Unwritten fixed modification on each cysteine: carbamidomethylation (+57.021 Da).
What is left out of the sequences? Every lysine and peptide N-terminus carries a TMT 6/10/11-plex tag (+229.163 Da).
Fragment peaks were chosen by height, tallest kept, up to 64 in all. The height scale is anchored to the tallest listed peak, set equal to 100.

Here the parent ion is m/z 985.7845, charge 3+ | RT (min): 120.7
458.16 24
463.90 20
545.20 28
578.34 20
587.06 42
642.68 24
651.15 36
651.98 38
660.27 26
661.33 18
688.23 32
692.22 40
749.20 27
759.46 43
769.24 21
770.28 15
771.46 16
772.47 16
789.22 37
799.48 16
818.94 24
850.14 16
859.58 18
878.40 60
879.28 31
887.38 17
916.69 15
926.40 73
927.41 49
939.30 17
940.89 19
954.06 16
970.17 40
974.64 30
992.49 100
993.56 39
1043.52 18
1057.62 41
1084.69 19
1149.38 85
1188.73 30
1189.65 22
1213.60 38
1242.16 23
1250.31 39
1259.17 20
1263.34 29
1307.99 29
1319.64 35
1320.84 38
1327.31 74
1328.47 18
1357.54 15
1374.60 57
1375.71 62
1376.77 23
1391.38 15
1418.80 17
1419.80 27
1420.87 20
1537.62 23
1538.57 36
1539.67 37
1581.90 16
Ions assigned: 660.27: y5, 789.22: y6, 926.40: y7, 463.90: y7^2, 1057.62: y8, 1374.60: y11, 688.23: y11^2, 1537.62: y12, 769.24: y12^2, 818.94: y13^2, 545.20: b3, 692.22: b4, 878.40: b6, 992.49: b7, 1319.64: b10, 1418.80: b11, 1581.90: b12, 1391.38: b22^2, 1357.54: y11-NH3, 940.89: b15-H2O^2, 879.28: b6 iso1, 927.41: y7 iso1, 993.56: b7 iso1, 1375.71: y11 iso1
Ranking:
1. IDSFGENPTQ(deam)VYGEMMHEQVEER, 65%
2. IDSFGEN(deam)PTQVYGEMMHEQVEER, 30%
The doubt is over which residue is modified.
From protein: Nucleolar protein 56 (PAPYR_10545, A0ABQ8UBD6)
Protein positions: 1197-1219

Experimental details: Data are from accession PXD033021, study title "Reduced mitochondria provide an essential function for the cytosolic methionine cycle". The specimen is from Paratrimastix pyriformis. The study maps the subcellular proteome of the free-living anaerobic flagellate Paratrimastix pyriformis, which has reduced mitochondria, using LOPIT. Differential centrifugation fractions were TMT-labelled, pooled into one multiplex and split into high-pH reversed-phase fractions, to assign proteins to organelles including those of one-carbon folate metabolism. Sample details: material: cells; tmt channels: differential centrifugation subcellular fractions (LOPIT). The proteins underwent trypsin digestion. Instrument and fragmentation method: Orbitrap Fusion, CID. Fragments were measured at unit resolution, so match them within 0.5 m/z.